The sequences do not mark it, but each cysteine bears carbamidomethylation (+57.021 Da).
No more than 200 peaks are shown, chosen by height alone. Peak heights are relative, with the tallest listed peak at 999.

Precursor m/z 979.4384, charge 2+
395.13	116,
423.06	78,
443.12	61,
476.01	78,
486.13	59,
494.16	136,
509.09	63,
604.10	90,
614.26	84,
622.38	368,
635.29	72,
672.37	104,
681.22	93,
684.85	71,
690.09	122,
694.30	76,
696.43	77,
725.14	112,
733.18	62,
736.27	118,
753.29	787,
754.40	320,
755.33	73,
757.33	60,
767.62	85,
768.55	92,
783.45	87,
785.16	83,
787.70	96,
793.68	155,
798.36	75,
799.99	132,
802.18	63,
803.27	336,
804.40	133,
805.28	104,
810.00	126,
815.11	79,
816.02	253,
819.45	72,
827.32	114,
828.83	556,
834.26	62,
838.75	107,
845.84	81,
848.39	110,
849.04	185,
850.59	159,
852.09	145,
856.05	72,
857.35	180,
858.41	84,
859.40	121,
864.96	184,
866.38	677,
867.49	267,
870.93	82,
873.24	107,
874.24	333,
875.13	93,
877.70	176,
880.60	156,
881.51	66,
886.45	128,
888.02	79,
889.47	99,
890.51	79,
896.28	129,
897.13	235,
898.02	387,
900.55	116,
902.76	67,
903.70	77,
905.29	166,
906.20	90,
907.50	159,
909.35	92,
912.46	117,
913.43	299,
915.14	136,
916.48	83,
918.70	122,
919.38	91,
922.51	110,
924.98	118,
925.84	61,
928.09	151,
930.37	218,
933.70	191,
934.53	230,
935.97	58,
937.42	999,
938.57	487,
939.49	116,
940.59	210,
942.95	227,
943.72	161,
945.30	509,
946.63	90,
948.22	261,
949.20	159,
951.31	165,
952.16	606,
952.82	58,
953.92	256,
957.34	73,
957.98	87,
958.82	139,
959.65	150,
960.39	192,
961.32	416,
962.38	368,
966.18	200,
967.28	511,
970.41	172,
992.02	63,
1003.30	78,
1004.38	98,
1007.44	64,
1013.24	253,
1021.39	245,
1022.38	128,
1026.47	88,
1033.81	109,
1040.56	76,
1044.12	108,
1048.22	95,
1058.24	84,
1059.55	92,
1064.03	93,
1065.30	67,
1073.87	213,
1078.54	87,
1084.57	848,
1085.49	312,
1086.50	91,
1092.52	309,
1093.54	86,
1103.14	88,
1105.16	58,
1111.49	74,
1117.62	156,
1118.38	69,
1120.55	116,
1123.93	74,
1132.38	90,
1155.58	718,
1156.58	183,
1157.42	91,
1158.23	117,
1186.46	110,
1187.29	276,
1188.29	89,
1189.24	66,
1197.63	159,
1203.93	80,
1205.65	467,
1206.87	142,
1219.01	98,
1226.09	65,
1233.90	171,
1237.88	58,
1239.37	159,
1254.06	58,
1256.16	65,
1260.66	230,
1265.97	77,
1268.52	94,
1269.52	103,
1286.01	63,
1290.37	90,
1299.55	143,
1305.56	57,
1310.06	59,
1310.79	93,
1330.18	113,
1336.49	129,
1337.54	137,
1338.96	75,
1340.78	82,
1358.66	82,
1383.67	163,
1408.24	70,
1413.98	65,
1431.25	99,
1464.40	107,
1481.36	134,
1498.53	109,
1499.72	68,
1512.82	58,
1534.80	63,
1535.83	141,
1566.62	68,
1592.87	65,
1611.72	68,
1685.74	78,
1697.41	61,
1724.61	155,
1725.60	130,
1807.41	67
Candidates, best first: {"ADCLDDLAFAIMQEMSK": "99%"}
Chemical formula: C82H132N20O29S3 | Theoretical neutral mass: 1956.8631 Da | Share of listed intensity explained: 31% | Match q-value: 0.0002
Annotated peaks:
- 494.16: y4
- 622.38: y5
- 672.37: b6-18
- 690.09: b6
- 753.29: y6
- 754.40: y6+i
- 785.16: b7-18
- 803.27: b7
- 804.40: b7+i
- 866.38: y7
- 867.49: y7+i
- 874.24: b8
- 875.13: b8+i
- 937.42: y8
- 938.57: y8+i
- 970.41: parent-18^2
- 1003.30: b9-18
- 1021.39: b9
- 1022.38: b9+i
- 1084.57: y9
- 1085.49: y9+i
- 1092.52: b10
- 1093.54: b10+i
- 1155.58: y10
- 1156.58: y10+i
- 1205.65: b11
- 1268.52: y11
- 1336.49: b12
- 1383.67: y12
- 1498.53: y13
- 1499.72: y13+i
- 1611.72: y14
- 1724.61: b15
- 1725.60: b15+i

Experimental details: Digestion: trypsin. The data were collected using CID fragmentation. Expect fragment mass errors of up to 0.5 m/z.